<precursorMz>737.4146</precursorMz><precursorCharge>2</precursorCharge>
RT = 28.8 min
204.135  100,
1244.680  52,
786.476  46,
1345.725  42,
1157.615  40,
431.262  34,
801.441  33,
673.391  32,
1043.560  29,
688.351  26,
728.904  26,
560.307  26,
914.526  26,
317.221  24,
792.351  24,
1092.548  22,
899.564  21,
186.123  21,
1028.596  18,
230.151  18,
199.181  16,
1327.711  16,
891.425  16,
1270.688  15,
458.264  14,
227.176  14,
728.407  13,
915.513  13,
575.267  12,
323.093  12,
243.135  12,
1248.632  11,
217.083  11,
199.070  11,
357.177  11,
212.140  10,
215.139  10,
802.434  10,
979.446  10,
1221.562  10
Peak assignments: 186.123 -> y(2)-H2O; 199.070 -> int SE-H2O; 199.181 -> int IL-CO; 204.135 -> y(2); 212.140 -> b(2)-H2O; 215.139 -> int EI-CO; 217.083 -> int SE; 227.176 -> int IL; 230.151 -> b(2); 243.135 -> int EI; 317.221 -> y(3); 357.177 -> int LEN; 431.262 -> y(4); 560.307 -> y(5); 575.267 -> b(5); 673.391 -> y(6); 688.351 -> b(6); 728.407 -> precursor-H2O++; 728.904 -> precursor-NH3++; 786.476 -> y(7); 801.441 -> b(7); 899.564 -> y(8); 914.526 -> b(8); 1028.596 -> y(9); 1043.560 -> b(9); 1157.615 -> b(10); 1244.680 -> y(11); 1270.688 -> b(11); 1327.711 -> b(12); 1345.725 -> y(12)
Plausible peptides:
  KTSEEILLENIGK 99%
Monoisotopic mass: 1472.8086 Da
Share of listed intensity explained: 84%
Backbone bonds with an ion: 11 of 12
Measured neutral mass: 1472.815 Da
Order taken from the database: S3-E4
Further peaks fit a co-eluting peptide: KYDLENSELEVVSC[Carbamidomethyl]SPVDK [z=3] - 458.264 -> y(4); 891.425 -> y(8); 979.446 -> b(8); 1221.562 -> b(10)

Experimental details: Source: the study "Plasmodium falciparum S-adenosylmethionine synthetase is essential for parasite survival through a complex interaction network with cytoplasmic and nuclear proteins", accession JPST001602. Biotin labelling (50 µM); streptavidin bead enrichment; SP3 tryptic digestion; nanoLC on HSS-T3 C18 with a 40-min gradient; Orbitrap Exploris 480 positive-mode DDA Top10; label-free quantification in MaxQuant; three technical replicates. Sample details: organism: Plasmodium falciparum; strain: NF54; extract: streptavidin pull-down of biotinylated proteins; method: nanoLC-MS/MS Orbitrap Exploris 480 DDA positive mode. Digestion was done with trypsin. The experiment used HCD for fragmentation.